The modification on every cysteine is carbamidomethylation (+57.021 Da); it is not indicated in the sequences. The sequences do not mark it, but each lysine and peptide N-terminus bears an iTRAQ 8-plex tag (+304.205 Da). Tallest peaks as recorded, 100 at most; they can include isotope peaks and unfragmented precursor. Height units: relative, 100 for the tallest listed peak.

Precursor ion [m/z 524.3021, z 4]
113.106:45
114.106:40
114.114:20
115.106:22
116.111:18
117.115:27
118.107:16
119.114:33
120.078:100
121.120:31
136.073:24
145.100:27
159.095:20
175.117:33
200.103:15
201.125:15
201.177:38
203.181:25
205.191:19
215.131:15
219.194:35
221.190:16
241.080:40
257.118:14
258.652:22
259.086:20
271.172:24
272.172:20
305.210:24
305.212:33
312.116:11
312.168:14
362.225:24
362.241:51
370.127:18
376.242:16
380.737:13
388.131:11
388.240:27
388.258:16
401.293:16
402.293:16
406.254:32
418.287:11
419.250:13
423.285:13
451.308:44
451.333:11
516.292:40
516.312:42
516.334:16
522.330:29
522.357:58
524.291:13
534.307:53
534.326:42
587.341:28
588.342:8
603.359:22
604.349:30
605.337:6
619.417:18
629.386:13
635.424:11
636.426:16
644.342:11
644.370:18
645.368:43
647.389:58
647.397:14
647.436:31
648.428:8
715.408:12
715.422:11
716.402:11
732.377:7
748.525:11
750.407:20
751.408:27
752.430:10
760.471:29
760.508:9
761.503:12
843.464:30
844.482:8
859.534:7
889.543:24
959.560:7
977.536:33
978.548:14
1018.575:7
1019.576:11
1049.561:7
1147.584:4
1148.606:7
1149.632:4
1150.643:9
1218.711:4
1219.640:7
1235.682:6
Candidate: TQLLEEEAQLLAK (confident, 99%)
PTMs: only the fixed ones
Chemical formula: C79[13C]14H160N22[15N]2O29
Error: -19.1 ppm
Observed mass: 2093.179 Da
Labelled peaks:
y1 451.308
y2 522.357
y3 635.424
y4 748.525
y8++ 603.359
b1 406.254
b2 534.326
b3 647.397
b4 760.471
b5 889.543
b6 1018.575
b7 1147.584
y5-NH3 859.534
y10-H2O++ 715.408
b2-H2O 516.312
b3-H2O 629.386
a3 619.417
internal EEE-H2O 370.127
internal EEE 388.131
cleaved tag 305.210
reporter 113.106
reporter 114.106
reporter 114.114
reporter 115.106
reporter 116.111
reporter 117.115
reporter 118.107
reporter 119.114
reporter 121.120
Apparently also in the isolation window: GPGAGAQVTAGGIFSDILR, 4+, precursor 523.53. Ions: y1 175.117, b4 587.341, b5 644.370, y6 750.407, b7 843.464, y9 977.536, y11 1149.632

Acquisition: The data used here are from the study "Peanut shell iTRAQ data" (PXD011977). Sample from Arachis hypogaea. Conditions of this sample: run type: fraction series; material: shell; extract: high-pH reversed-phase peptide fraction; itraq channels: mixed treatment conditions. Digested with trypsin. The instrument used was TripleTOF 5600.